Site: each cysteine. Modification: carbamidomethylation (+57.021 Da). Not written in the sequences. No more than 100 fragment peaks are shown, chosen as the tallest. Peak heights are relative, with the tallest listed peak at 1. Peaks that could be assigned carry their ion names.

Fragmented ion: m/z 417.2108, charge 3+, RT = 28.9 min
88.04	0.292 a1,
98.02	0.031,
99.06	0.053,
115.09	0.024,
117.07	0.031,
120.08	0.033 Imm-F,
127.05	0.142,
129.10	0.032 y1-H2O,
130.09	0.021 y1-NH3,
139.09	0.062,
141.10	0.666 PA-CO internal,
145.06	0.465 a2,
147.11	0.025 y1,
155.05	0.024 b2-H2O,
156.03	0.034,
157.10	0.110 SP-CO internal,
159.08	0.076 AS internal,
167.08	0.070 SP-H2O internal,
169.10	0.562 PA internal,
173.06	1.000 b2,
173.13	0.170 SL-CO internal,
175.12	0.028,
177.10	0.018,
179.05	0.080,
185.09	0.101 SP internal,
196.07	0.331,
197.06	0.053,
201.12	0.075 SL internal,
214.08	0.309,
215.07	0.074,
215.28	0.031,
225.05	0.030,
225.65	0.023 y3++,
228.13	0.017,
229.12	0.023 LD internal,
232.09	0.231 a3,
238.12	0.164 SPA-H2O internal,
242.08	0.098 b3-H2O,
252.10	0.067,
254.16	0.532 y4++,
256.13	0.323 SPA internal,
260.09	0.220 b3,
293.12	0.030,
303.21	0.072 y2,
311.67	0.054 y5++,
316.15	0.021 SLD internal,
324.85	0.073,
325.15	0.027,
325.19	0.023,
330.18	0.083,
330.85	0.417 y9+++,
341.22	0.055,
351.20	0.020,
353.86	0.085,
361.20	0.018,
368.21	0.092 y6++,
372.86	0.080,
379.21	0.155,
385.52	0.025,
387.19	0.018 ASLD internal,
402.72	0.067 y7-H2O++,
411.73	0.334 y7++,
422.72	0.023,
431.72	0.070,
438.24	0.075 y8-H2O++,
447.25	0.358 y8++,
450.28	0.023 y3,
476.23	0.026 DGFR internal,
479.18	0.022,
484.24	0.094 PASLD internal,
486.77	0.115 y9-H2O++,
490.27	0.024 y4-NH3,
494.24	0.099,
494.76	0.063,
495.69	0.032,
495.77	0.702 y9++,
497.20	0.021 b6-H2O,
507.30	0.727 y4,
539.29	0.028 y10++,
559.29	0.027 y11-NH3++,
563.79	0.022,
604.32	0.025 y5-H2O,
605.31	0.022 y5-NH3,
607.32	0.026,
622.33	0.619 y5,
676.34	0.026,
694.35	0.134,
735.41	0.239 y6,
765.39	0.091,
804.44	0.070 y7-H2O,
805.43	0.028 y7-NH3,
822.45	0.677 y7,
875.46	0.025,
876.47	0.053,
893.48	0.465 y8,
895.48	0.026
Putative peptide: DGSPASLDGFRK
Confidence: high
Modified residues: none
Molecular formula: C53H84N16O19
Precursor mass error: +0.6 ppm
Explained intensity: 79%
Bonds covered: 10 of 11

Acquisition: Organism of origin: Frankia alni ACN14a. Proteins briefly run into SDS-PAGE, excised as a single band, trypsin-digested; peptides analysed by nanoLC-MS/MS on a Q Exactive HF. Conditions of this sample: strain: ACN14a. The digestion used trypsin.